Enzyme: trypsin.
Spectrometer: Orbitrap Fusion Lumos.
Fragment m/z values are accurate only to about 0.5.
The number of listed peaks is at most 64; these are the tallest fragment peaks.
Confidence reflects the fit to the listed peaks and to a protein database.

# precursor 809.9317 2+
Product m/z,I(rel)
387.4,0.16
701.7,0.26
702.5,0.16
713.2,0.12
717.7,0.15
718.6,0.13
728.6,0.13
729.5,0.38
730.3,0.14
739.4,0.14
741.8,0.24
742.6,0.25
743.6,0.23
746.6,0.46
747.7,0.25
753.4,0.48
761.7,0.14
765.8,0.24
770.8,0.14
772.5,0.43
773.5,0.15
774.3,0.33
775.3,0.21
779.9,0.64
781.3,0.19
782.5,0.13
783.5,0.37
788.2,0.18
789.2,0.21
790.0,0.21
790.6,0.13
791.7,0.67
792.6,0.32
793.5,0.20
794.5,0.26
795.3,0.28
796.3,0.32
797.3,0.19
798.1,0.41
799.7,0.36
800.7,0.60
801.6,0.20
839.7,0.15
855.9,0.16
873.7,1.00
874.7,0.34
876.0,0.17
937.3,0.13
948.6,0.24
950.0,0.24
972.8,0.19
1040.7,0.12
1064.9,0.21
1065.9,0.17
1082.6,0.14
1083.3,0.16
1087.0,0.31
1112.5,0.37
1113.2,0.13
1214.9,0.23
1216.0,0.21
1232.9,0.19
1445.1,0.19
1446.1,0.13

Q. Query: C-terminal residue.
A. Arginine (R)

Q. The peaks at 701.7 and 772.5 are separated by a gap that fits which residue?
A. Here the gap is 70.8, a match for alanine (A) with its residue mass of 71.0.

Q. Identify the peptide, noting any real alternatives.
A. ADFAQNVTANTVLVR (99%)

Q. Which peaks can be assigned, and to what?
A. {"y3 or b4-H2O": 387.4, "y6": 701.7, "b7-H2O": 728.6, "b7-NH3": 729.5, "b7-NH3+i": 730.3, "b7": 746.6, "b7+i": 747.7, "y7": 772.5, "y7+i": 773.5, "parent-H2O^2": 800.7, "y8": 873.7, "y8+i": 874.7, "y9": 972.8, "y10": 1087.0, "y11": 1214.9, "y11+i": 1216.0, "b12": 1232.9, "b14": 1445.1, "b14+i": 1446.1}

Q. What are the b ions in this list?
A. b7, b12 and b14.

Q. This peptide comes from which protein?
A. MHD domain-containing protein (SELMODRAFT_141330, D8QVP5), residues 317 to 331.